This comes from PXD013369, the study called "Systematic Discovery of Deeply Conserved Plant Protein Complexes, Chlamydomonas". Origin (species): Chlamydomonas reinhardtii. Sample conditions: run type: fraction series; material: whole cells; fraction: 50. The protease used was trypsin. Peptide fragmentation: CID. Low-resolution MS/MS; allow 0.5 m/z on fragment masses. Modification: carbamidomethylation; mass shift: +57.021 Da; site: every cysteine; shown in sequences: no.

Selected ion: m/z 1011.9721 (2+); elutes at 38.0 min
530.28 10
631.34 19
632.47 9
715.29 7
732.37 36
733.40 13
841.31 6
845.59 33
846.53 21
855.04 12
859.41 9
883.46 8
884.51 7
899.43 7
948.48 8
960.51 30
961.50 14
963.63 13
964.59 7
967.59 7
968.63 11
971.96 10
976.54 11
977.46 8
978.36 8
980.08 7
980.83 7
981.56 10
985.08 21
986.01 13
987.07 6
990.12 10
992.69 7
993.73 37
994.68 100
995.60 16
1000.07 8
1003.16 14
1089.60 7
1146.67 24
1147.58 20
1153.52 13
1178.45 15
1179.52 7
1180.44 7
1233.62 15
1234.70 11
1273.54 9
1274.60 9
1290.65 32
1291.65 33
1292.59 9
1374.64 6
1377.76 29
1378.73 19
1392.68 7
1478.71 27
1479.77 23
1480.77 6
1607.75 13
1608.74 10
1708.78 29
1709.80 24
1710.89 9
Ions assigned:
mz,ion
530.28,y(4)
631.34,y(5) +T
732.37,y(6) +T
845.59,y(7) +L
960.51,y(8) +D
1089.60,y(9) +E
1146.67,y(10) +G
1233.62,y(11) +S
1290.65,y(12) +G
1377.76,y(13) +S
1478.71,y(14) +T
1607.75,y(15) +E
1708.78,y(16) +T
855.04,y(16)++
1178.45,b(11)
1291.65,b(12) +L
1392.68,b(13) +T
715.29,b(6)-H2O
859.41,b(8)-H2O
1273.54,b(12)-H2O
1274.60,b(12)-NH3
1374.64,b(13)-H2O
1003.16,precursor-H2O++
632.47,y(5) isotope
846.53,y(7) isotope
961.50,y(8) isotope
1147.58,y(10) isotope
1179.52,b(11) isotope
1234.70,y(11) isotope
1292.59,b(12) isotope
1378.73,y(13) isotope
1479.77,y(14) isotope
1608.74,y(15) isotope
1709.80,y(16) isotope
Best hit: WQTETSGSGEDLTTNQLR - 0.99
PTMs: none
Precursor error: +0.3 ppm
Share of listed intensity explained: 60%
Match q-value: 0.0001
From protein: Uncharacterized protein (CHLRE_12g515700v5, A0A2K3D3S9)